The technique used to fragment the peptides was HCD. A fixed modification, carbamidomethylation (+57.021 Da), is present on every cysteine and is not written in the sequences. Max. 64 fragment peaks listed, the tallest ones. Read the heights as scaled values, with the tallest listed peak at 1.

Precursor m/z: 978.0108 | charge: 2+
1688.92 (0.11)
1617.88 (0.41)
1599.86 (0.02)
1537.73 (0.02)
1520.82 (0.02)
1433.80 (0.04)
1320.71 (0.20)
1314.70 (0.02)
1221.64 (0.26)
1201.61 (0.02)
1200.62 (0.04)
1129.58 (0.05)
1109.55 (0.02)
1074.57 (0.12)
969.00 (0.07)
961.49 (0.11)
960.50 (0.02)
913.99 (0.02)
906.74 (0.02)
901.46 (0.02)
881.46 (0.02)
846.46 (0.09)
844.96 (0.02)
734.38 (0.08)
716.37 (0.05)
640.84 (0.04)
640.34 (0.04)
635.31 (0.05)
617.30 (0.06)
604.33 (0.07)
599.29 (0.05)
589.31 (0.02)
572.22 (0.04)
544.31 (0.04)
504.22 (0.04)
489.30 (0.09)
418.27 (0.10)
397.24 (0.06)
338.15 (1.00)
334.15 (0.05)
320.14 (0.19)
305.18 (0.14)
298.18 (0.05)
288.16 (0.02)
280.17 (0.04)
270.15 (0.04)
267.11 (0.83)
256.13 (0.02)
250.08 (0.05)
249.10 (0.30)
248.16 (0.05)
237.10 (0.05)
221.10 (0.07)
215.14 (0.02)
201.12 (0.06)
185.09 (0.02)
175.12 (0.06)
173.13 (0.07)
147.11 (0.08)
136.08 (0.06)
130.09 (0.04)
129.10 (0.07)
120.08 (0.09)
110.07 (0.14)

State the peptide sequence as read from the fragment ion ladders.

The neutral mass calculated from the precursor m/z 978.0108 and charge 2+ is 1954.007 Da.

y series, read from the C-terminus, starting from water plus a proton (19.018):
y1 147.11: +128.09 = K
y2 248.16: +101.05 = T
y3 305.18: +57.02 = G
y4 418.27: +113.09 = L/I
y5 489.30: +71.03 = A
y6 604.33: +115.03 = D
y8 846.46: +242.13 = a gap that may be E + L/I, or K + N (this step gives no order)
y9 961.49: +115.03 = D
y10 1074.57: +113.08 = L/I
y11 1221.64: +147.07 = F
y12 1320.71: +99.07 = V
y13 1433.80: +113.09 = L/I
y14 1520.82: +87.02 = S
y15 1617.88: +97.06 = P
y16 1688.92: +71.04 = A
Mass difference, last y ion to MH+: 266.09 = a gap that may be E + H (this step gives no order)

b ions: N-terminus first, starting mass one proton (1.007):
b2 267.11: +266.10 = a gap that may be E + H (this step gives no order)
b3 338.15: +71.04 = A
b? 635.31: +297.16 = a gap (residues unknown)
b? 734.38: +99.07 = V
b? 881.46: +147.08 = F

What the steps support is [266.10 Da]APSLVFLD[242.13 Da]DALGTK; they leave the rest open. L = Leu or Ile.

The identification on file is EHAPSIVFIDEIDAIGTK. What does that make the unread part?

- EH: calculated 266.102, observed 266.10
- EI: calculated 242.127, observed 242.13
Whole peptide: calculated 1954.005 Da, measured 1954.007.

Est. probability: 0.99
Peak labels: 110.07 [immonium H]; 120.08 [immonium F]; 129.10 [y1-H2O]; 130.09 [y1-NH3]; 147.11 [y1]; 173.13 [internal SI-CO]; 185.09 [internal PS]; 201.12 [internal SI]; 248.16 [y2]; 249.10 [b2-H2O]; 256.13 [internal APS]; 267.11 [b2]; 280.17 [internal PSI-H2O]; 288.16 [y3-NH3]; 298.18 [internal PSI]; 305.18 [y3]; 320.14 [b3-H2O]; 338.15 [b3]; 397.24 [internal PSIV]; 418.27 [y4]; 489.30 [y5]; 504.22 [b5-H2O]; 544.31 [internal PSIVF]; 604.33 [y6]; 617.30 [b6-H2O]; 635.31 [b6]; 716.37 [b7-H2O]; 734.38 [b7]; 844.96 [y16++]; 846.46 [y8]; 881.46 [b8]; 961.49 [y9]; 969.00 [prec-H2O++]; 1074.57 [y10]; 1221.64 [y11]; 1320.71 [y12]; 1433.80 [y13]; 1520.82 [y14]; 1599.86 [y15-H2O]; 1617.88 [y15]; 1688.92 [y16]